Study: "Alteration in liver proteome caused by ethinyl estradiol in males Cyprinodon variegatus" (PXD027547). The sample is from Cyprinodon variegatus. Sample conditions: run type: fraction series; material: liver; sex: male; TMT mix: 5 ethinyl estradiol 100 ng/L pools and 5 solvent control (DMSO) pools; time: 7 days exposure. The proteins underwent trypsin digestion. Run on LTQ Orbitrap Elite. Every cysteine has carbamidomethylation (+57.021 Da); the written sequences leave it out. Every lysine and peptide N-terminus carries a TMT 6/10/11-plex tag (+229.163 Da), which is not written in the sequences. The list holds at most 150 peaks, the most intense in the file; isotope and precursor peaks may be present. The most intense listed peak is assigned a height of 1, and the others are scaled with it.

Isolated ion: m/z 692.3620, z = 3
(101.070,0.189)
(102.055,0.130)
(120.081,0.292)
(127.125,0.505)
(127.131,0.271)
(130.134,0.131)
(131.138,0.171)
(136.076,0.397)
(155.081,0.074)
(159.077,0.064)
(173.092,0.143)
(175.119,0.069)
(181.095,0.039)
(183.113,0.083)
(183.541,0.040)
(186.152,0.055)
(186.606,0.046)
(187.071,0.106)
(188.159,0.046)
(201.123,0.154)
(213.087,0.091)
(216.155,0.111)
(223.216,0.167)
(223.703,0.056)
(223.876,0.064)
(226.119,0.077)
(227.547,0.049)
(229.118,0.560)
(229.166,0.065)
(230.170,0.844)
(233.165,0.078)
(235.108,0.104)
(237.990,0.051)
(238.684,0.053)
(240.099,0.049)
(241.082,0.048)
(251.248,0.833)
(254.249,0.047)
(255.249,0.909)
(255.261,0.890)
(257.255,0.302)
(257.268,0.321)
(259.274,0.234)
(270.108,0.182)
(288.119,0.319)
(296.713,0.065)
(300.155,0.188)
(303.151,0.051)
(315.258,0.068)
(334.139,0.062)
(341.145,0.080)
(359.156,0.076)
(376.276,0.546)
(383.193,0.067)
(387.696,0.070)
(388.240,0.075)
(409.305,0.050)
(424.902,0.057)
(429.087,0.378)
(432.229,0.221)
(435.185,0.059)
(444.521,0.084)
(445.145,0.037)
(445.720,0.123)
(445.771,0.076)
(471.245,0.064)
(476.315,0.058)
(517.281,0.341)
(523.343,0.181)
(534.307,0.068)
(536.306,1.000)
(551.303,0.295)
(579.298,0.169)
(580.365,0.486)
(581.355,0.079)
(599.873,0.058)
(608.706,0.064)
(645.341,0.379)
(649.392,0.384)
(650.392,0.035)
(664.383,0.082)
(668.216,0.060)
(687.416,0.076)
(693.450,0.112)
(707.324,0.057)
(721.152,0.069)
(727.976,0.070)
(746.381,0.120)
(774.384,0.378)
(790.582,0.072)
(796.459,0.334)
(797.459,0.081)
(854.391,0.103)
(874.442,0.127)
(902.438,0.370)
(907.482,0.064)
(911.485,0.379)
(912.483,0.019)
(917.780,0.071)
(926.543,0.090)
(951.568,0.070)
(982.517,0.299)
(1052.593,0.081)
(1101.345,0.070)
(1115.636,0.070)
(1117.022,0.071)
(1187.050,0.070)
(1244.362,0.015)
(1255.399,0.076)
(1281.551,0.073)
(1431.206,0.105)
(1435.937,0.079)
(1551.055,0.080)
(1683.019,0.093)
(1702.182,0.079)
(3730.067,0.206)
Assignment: ASEQEQYESTIGFK
Estimated probability: 0.99
Calculated mass: 2074.0624 Da
Share of listed intensity explained: 29%
Taxon: Cyprinodon variegatus
Precursor neutral mass: 2074.064 Da
Residues whose order the peaks leave open: A1-S2, Y7-I11
Marked peaks: {"230.170": "whole tag", "376.276": "y1", "127.125": "tag reporter", "580.365": "y3", "136.076": "Imm-Y", "645.341": "b4", "774.384": "b5", "902.438": "b6", "517.281": "b3", "120.081": "Imm-F", "127.131": "tag reporter", "101.070": "Imm-Q", "523.343": "y2", "131.138": "tag reporter", "130.134": "tag reporter", "102.055": "Imm-E", "874.442": "a6", "388.240": "b2"}